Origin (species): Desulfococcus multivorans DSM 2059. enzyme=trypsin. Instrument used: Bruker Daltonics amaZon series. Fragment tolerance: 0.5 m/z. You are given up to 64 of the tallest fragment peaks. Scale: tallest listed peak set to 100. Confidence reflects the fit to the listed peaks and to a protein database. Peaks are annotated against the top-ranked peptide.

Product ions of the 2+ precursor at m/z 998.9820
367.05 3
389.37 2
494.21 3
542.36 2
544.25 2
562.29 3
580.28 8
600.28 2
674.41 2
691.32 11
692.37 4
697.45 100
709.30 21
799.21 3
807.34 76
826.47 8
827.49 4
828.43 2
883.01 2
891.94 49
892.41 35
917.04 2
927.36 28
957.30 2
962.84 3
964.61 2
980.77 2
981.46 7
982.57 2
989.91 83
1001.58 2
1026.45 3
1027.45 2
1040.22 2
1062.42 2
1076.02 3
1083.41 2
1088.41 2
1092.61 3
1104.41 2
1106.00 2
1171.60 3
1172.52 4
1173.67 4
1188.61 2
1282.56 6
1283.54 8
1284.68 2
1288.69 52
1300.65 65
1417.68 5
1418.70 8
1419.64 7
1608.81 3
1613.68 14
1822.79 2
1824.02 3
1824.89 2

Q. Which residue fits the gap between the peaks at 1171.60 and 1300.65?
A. The gap equals 129.05 and corresponds to glutamate (E), which has a residue mass of 129.04.

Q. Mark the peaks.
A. y6 at 697.45, precursor-H2O++ at 989.91, y14++ at 807.34, b13 at 1300.65, y11 at 1288.69, y16++ at 891.94, y17++ at 927.36, b8 or y12++ at 709.30, y14 at 1613.68, b8-H2O at 691.32, b7 at 580.28, b13-NH3 at 1283.54, y7 at 826.47, b13-H2O at 1282.56, y12 at 1417.68, y7 isotope at 827.49, b7-H2O at 562.29, b12 at 1171.60, b16 at 1608.81, y5 at 600.28, b13-NH3 isotope at 1284.68, b18 at 1822.79

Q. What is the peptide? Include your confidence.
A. GSAPAPVEPSFMEPPNTLR [0.99]

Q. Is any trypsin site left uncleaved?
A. No.